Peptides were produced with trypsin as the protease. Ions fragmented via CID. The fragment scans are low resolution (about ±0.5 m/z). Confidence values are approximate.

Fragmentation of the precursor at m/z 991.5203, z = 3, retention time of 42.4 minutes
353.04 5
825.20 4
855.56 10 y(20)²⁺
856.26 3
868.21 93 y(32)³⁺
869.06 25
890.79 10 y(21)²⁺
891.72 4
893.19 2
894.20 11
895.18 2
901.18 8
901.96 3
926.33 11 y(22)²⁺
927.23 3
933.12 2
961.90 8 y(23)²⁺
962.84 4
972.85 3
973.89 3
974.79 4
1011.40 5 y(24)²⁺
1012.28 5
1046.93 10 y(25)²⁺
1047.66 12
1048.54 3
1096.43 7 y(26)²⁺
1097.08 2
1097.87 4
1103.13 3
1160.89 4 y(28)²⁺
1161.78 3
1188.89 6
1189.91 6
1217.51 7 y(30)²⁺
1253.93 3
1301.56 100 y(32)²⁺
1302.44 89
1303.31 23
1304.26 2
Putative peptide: LASVPAGGGAVAVAAAPAGGGAAAGGAAAEPAKEEK 90%
Chemical formula: C127H210N38O44
Precursor error: +0.9 ppm
Intensity explained: 52%
Backbone bonds with an ion: 10 of 35
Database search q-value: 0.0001
Neutral mass: 2971.539 Da
Order taken from the database: L1-V4, P5-A6, G9-A10, P17-K36